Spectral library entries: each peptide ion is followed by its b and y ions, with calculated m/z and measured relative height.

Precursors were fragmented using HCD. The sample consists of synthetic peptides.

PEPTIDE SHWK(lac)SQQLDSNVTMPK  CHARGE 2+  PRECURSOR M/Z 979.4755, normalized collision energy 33
147.113   198 "y1"
225.098   999 "b2"
244.166   712 "y2"
375.206   233 "y3"
411.178   622 "b3"
476.254   143 "y4"
611.294   289 "b4"
741.852   90 "b12^2+"
935.959   97 "y15^2+"
954.443   170 "b7"
1182.554   199 "b9"
1347.657   197 "y12"
1383.629   102 "b11"
1733.853   122 "y14"

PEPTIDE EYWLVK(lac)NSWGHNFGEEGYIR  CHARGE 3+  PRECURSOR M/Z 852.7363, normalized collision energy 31
175.119   378 "y1"
288.203   74 "y2"
293.113   999 "b2"
412.201   48 "y7^2+"
479.193   177 "b3"
503.256   18 "b7^2+"
508.288   173 "y4"
542.757   27 "y9^2+"
592.277   64 "b4"
611.286   28 "y10^2+"
637.330   163 "y5"
639.797   25 "y11^2+"
732.836   64 "y12^2+"
776.352   64 "y13^2+"
823.394   229 "y7"
833.374   227 "y14^2+"
933.432   621 "y15^2+"
970.463   150 "y8"
982.966   304 "y16^2+"
1039.508   355 "y17^2+"
1084.506   142 "y9"
1132.548   99 "y18^2+"
1221.565   115 "y10"
1278.586   261 "y11"
1464.666   72 "y12"

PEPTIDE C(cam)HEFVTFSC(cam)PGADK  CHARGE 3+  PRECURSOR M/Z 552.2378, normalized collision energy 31
147.113   340 "y1"
214.073   26 "b3^2+"
244.129   124 "y5^2+"
262.140   98 "y2"
298.097   222 "b2"
324.145   65 "y6^2+"
333.177   62 "y3"
337.142   14 "b5^2+"
367.661   13 "y7^2+"
387.666   24 "b6^2+"
390.198   169 "y4"
427.139   307 "b3"
441.195   31 "y8^2+"
487.251   999 "y5"
504.716   14 "b8^2+"
541.253   42 "y10^2+"
574.208   400 "b4"
647.282   219 "y6"
673.276   365 "b5"
734.314   414 "y7"
774.324   262 "b6"
881.382   229 "y8"
921.392   27 "b7"
982.430   61 "y9"
1265.508   3 "b10"

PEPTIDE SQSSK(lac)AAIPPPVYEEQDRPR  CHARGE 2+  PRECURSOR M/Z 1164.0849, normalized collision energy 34
175.119   247 "y1"
272.172   241 "y2"
428.273   686 "y3"
671.358   116 "y5"
693.344   268 "y11^2+"
732.352   211 "b7"
741.870   890 "y12^2+"
1385.681   131 "y11"
1482.734   999 "y12"

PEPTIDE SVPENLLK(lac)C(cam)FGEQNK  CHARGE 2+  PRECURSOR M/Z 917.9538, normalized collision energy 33
147.113   999 "y1"
187.108   289 "b2"
261.156   487 "y2"
284.160   269 "b3"
389.214   293 "y3"
413.203   283 "b4"
518.257   342 "y4"
575.278   763 "y5"
722.347   602 "y6"
844.901   220 "b14^2+"

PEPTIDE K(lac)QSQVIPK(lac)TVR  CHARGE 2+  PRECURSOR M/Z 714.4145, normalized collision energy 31
175.119   271 "y1"
274.187   33 "y2"
329.182   575 "b2"
375.235   48 "y3"
393.248   16 "y6^2+"
416.214   157 "b3"
506.811   8 "y8^2+"
527.301   2 "b8^2+"
544.273   94 "b4"
550.327   2 "y9^2+"
575.351   50 "y4"
643.341   153 "b5"
672.404   999 "y5"
756.425   29 "b6"
785.488   446 "y6"
884.556   221 "y7"
1012.615   193 "y8"
1099.647   816 "y9"
1227.706   65 "y10"

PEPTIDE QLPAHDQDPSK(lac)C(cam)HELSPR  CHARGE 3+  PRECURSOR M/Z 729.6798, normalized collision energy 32
175.119   308 "y1"
242.150   518 "b2"
272.172   386 "y2"
274.153   285 "b5^2+"
339.203   388 "b3"
359.204   701 "y3"
369.698   547 "y6^2+"
410.240   111 "b4"
453.209   93 "b8^2+"
472.288   633 "y4"
547.299   80 "b5"
593.288   105 "y9^2+"
601.330   999 "y5"
645.310   251 "b11^2+"
738.389   741 "y6"
793.854   81 "b13^2+"
820.870   31 "y13^2+"
905.411   99 "b8"
958.434   18 "b16^2+"
1029.987   49 "y17^2+"
1089.496   104 "b10"
1289.612   44 "b11"

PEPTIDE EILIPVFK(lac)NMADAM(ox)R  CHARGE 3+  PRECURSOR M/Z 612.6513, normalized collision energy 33
175.119   808 "y1"
243.134   999 "b2"
356.218   576 "b3"
393.191   363 "y3"
508.218   402 "y4"
579.255   777 "y5"
684.326   272 "y11^2+"
710.296   519 "y6"
824.339   721 "y7"
1024.455   212 "y8"
1171.523   406 "y9"

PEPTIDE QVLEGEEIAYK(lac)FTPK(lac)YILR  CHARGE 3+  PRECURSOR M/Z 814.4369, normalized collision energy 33
175.119   192 "y1"
228.134   83 "b2"
288.203   85 "y2"
341.218   60 "b3"
401.287   57 "y3"
431.263   292 "y6^2+"
470.261   43 "b4"
481.787   72 "y7^2+"
527.282   19 "b5"
564.350   130 "y4"
656.325   58 "b6"
764.466   74 "y5"
785.368   178 "b7"
861.519   999 "y6"
898.452   120 "b8"
962.567   591 "y7"
969.489   151 "b9"
1109.635   825 "y8"
1132.552   99 "b10"
1309.751   174 "y9"
1332.668   24 "b11"
1472.815   144 "y10"
1543.852   51 "y11"

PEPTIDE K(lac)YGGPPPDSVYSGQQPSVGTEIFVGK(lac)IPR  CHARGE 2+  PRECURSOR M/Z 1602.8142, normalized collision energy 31
175.119   118 "y1"
272.172   999 "y2"
385.256   203 "y3"
421.208   40 "b3"
478.230   133 "b4"
575.282   245 "b5"
642.393   671 "y5"
741.462   189 "y6"
884.415   92 "b8"
888.530   234 "y7"
1070.515   88 "b10"
1130.657   37 "y9"
1161.110   87 "y21^2+"
1233.579   180 "b11"
1288.726   463 "y11"
1320.611   50 "b12"
1364.203   189 "y25^2+"
1571.879   561 "y14"
1633.749   167 "b15"
1699.938   98 "y15"
1885.018   44 "y17"
1972.050   77 "y18"